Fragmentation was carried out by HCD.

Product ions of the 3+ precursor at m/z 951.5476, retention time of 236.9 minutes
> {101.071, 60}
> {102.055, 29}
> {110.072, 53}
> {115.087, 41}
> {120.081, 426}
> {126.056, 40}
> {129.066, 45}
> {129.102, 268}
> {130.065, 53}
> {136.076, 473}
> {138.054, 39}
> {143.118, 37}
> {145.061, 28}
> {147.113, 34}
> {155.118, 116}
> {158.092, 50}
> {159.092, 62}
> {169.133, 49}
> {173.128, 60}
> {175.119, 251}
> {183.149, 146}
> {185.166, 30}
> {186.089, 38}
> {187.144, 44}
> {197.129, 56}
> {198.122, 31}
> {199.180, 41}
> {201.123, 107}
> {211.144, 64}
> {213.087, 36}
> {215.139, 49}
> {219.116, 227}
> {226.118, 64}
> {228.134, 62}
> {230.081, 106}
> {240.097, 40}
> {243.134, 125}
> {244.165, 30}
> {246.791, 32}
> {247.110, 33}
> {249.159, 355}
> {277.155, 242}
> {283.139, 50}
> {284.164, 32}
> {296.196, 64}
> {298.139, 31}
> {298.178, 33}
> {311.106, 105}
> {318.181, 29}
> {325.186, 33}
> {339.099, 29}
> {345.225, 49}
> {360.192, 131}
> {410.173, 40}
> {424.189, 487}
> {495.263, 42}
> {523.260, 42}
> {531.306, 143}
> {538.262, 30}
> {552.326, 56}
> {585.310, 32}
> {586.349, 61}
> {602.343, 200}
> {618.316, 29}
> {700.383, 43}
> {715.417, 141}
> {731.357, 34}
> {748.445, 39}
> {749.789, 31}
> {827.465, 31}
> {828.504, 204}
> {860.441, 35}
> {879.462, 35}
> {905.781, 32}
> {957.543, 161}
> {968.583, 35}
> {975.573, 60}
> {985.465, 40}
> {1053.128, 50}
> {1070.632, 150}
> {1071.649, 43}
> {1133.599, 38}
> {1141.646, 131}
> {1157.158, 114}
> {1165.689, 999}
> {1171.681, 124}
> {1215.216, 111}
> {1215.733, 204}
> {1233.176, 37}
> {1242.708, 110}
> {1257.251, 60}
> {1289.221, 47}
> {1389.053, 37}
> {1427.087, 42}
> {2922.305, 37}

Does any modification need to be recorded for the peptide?
Yes. Reportable: oxidation on M3.

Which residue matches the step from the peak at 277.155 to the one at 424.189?
Here the gap is 147.034, a match for methionine (M) with oxidation with its residue mass of 147.035.

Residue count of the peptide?
Its length is 25 residues.

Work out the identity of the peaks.
y1 = 175.119, y3 = 345.225, y4 = 531.306, y5 = 602.343, y6 = 715.417, y7 = 828.504, y8 = 957.543, y9 = 1070.632, y11 = 1242.708, y19 2+ = 1053.128, y21 2+ = 1165.689, y22 2+ = 1215.216, b2 = 277.155, b3 = 424.189, b4 = 523.260, y1-NH3 = 158.092, y5-NH3 = 585.310, y21-NH3 2+ = 1157.158, b3-CH4SO = 360.192, b6-NH3 = 731.357, a2 = 249.159, a4 = 495.263, int. VP-CO = 169.133, int. QG = 186.089, int. LT-CO = 187.144, int. VP = 197.129, int. PQ-CO = 198.122, int. LT = 215.139, int. M[Oxidation]V-CO = 219.116, int. PQ = 226.118, int. VQ = 228.134, int. IE = 243.134, int. M[Oxidation]V = 247.110, int. PQG = 283.139, int. PVV = 296.196, int. YM[Oxidation] = 311.106, int. VPQ = 325.186, int. YM[Oxidation]V = 410.173, int. PQGIR = 552.326, imm(Q) = 101.071, imm(E) = 102.055, imm(Y) = 136.076, imm(W) = 159.092

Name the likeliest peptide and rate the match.
#1 LYM[Oxidation]VPQGIRPVVQLTAIEILAWGLR, probability 95%

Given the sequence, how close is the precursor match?
Calculated m/z 951.5455 implies an error of +2.2 ppm.

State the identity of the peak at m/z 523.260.
m/z 523.260 is due to b4, that is, the first 4 residues (LYMV), charge 1+.

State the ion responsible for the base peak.
Identity of m/z 1165.689: y21 2+ - the last 21 residues (PQGIRPVVQLTAIEILAWGLR), charge 2+.

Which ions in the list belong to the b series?
b2, b3 and b4.